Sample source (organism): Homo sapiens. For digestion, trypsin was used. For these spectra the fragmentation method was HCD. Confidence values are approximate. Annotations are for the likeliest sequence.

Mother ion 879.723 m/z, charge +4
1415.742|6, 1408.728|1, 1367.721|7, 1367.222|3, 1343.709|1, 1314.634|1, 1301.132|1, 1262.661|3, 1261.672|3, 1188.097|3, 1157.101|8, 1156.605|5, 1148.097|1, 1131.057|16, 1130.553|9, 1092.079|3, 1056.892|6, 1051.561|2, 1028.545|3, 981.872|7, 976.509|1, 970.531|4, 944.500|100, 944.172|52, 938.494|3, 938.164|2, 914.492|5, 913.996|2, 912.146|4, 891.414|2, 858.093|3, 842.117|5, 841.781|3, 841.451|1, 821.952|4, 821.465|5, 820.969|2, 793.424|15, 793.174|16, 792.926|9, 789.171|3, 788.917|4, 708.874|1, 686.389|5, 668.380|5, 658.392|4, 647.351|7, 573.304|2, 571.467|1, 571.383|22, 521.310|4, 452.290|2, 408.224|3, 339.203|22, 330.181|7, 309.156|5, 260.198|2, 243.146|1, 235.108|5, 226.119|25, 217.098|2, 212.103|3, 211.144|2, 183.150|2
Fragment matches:
ion	m/z
b2-18	217.098
b2	235.108
y2	260.198
PPN internal	309.156
b3-18	330.181
LPQ internal	339.203
LPQL internal	452.290
y5	571.383
b5	573.304
y16^3	647.351
a6	658.392
b6-18	668.380
b6	686.389
y27^4	792.926
y27^4 13C	793.174
y27^4 13C2	793.424
y21^3	841.451
y21^3 13C	841.781
y21^3 13C2	842.117
y15^2	913.996
b24^3	944.172
b24^3 13C	944.500
y16^2	970.531
y25^3	981.872
y27^3	1056.892
y18^2	1092.079
y19-17^2	1148.097
y19^2	1156.605
y19^2 13C	1157.101
y21^2	1261.672
y23^2	1367.222
y23^2 13C	1367.721
b24^2	1415.742
Peptide call: FSLPQLPPNPLEQDLWNQAKEDRIDPLTLK - 0.90
Mods: none; Formula: C160H251N41O48; Calculated monoisotopic mass: 3514.8460 Da; Intensity explained: 74%; From protein: BBSome complex member BBS1 (BBS1, Q8NFJ9); Location: 124-153; Taxon: Homo sapiens; Observed mass: 3514.863 Da